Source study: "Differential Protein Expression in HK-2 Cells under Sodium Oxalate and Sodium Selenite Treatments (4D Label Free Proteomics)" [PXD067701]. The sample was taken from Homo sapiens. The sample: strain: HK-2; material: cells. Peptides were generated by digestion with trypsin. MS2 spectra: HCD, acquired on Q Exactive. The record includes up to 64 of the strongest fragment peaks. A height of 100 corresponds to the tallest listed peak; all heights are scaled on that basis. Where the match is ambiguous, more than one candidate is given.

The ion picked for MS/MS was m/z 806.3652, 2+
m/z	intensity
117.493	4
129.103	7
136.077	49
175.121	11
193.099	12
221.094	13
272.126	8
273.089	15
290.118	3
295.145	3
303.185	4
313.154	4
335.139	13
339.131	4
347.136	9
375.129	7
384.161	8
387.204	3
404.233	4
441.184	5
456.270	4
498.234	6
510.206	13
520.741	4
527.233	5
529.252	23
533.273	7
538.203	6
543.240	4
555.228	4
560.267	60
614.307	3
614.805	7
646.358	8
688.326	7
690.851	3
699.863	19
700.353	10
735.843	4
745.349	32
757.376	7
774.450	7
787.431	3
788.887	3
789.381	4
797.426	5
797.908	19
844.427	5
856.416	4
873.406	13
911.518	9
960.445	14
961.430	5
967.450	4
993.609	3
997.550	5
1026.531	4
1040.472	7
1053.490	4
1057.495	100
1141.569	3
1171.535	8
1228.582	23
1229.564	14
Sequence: GYYGNPSQGQPC(+57.02)QR
Conf.: very high, 99%
Theoretical neutral mass: 1610.6896 Da
Precursor error: +16.3 ppm
Bond coverage: 11 of 13
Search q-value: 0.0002
Protein's organism: Homo sapiens
Neutral mass: 1610.716 Da
Termini: one end was not made by the enzyme
Matched peaks:
117.493	4	unassigned
129.103	7	unassigned
136.077	49	imm(Y)
175.121	11	y1
193.099	12	a2
221.094	13	b2
272.126	8	unassigned
273.089	15	unassigned
290.118	3	unassigned
295.145	3	PSQ-18 internal
303.185	4	y2
313.154	4	PSQ internal
335.139	13	YGN internal
339.131	4	unassigned
347.136	9	unassigned
375.129	7	unassigned
384.161	8	b3
387.204	3	unassigned
404.233	4	unassigned
441.184	5	b4
456.270	4	unassigned
498.234	6	PSQGQ internal
510.206	13	unassigned
520.741	4	y9-17(2+)
527.233	5	a5
529.252	23	y9(2+)
533.273	7	unassigned
538.203	6	b5-17
543.240	4	y4-17
555.228	4	b5
560.267	60	y4
614.307	3	unassigned
614.805	7	unassigned
646.358	8	unassigned
688.326	7	y5
690.851	3	unassigned
699.863	19	unassigned
700.353	10	unassigned
735.843	4	unassigned
745.349	32	y6
757.376	7	unassigned
774.450	7	unassigned
787.431	3	unassigned
788.887	3	unassigned
789.381	4	unassigned
797.426	5	unassigned
797.908	19	unassigned
844.427	5	unassigned
856.416	4	unassigned
873.406	13	y7
911.518	9	unassigned
960.445	14	y8
961.430	5	unassigned
967.450	4	unassigned
993.609	3	unassigned
997.550	5	unassigned
1026.531	4	unassigned
1040.472	7	y9-17
1053.490	4	unassigned
1057.495	100	y9
1141.569	3	unassigned
1171.535	8	y10
1228.582	23	unassigned
1229.564	14	unassigned